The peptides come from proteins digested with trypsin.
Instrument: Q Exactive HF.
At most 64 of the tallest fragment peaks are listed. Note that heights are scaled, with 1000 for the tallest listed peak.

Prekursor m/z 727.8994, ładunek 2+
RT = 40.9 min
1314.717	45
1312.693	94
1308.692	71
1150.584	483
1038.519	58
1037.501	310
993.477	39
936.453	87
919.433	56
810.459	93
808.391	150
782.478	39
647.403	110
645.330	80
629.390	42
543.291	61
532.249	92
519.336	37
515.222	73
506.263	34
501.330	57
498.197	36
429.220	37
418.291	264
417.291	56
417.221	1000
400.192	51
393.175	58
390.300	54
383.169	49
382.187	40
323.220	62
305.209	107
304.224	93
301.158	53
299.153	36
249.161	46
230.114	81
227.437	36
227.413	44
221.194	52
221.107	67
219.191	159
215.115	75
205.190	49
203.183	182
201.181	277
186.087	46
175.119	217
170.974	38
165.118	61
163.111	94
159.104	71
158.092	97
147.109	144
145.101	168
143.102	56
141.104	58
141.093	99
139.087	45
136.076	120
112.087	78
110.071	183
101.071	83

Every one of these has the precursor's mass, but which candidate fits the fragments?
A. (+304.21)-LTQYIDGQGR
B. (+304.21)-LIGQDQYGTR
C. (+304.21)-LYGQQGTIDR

Candidate A, (+304.21)-LTQYIDGQGR.

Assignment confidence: 99%
Marked peaks: 417.22 (y(4)), 1037.50 (y(9)), 418.29 (b(1)), 175.12 (y(1)), 808.39 (y(7)), 136.08 (Y immonium), 647.40 (b(3)), 158.09 (y(1)-NH3), 810.46 (b(4)), 532.25 (y(5)), 936.45 (y(8)), 101.07 (Q immonium), 230.11 (int(TQ)), 645.33 (y(6)), 112.09 (R-NH3 immonium), 215.12 (y(2)-NH3), 515.22 (y(5)-NH3), 393.18 (int(TQY)), 501.33 (b(2)-H2O), 919.43 (y(8)-NH3), 390.30 (a(1)), 400.19 (y(4)-NH3), 186.09 (int(GQ)), 629.39 (b(3)-H2O), 519.34 (b(2)), 506.26 (int(TQYI))